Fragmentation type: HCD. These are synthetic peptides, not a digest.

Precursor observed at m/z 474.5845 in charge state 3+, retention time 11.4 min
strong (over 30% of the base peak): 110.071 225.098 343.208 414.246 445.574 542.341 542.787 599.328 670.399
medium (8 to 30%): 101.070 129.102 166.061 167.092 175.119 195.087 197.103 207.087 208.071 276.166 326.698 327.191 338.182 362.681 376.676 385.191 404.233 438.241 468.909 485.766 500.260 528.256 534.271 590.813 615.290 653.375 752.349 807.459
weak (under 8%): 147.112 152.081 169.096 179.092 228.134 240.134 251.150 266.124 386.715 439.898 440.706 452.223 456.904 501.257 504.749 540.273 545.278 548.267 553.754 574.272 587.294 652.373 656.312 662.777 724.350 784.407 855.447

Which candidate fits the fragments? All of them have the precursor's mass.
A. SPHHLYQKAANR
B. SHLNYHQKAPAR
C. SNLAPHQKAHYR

B. Matches (b and y ions) = 1 for A, 19 for B and 3 for C.

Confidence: firm
Interpreted peaks:
101.07 imm. Q
110.07 imm. H
169.10 internal AP
175.12 y1+
197.10 a2+
207.09 b2-H2O+
225.10 b2+
228.13 internal LN
240.13 internal APA
251.15 internal HL
266.12 internal HQ
327.19 y6-NH3++
338.18 b3+
343.21 y3+
376.68 b6++
404.23 y7++
414.25 y4+
440.71 b7++
445.57 y11+++
452.22 b4+
468.91 precursor-NH3+++
485.77 y8++
504.75 b8++
528.26 internal HLNY
534.27 y9-NH3++
540.27 b9++
542.34 y5+
542.79 y9++
587.29 a5+
590.81 y10-NH3++
599.33 y10++
615.29 b5+
653.38 y6-NH3+
670.40 y6+
724.35 a6+
752.35 b6+
807.46 y7+